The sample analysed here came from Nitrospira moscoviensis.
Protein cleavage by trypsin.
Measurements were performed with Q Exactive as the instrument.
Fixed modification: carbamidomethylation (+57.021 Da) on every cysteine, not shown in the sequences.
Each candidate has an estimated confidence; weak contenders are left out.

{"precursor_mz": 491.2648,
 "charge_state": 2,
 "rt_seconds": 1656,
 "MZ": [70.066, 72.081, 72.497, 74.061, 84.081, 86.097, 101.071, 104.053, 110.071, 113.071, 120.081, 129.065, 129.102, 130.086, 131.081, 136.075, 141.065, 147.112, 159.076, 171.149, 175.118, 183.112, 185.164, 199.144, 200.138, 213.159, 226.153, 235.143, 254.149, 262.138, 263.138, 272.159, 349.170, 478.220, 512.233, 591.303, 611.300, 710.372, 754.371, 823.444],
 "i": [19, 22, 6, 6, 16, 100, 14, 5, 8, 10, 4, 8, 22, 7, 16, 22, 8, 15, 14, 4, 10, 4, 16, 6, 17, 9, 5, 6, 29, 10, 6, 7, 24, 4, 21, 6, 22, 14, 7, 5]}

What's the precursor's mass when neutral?
Take the m/z, subtract 1.00728, multiply what remains by 2, and you get 980.515 Da.

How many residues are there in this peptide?
9 residues in total.

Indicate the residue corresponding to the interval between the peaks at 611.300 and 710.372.
Taking the difference yields 99.072, in agreement with valine (V), residue mass 99.068.

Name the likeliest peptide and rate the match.
GTLVVYSDK 99%

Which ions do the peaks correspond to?
86.097 [Imm-L/I], 254.149 [b3-H2O], 349.170 [y3], 611.300 [y5], 129.102 [y1-H2O], 72.081 [Imm-V], 136.075 [Imm-Y], 512.233 [y4], 131.081 [a2], 84.081 [Imm-K-NH3], 185.164 [LV-CO internal], 147.112 [y1], 710.372 [y6], 159.076 [b2], 262.138 [y2], 213.159 [LV internal], 141.065 [b2-H2O], 130.086 [y1-NH3], 272.159 [b3], 74.061 [Imm-T], 235.143 [VY-CO internal], 263.138 [VY internal], 199.144 [VV internal], 171.149 [VV-CO internal]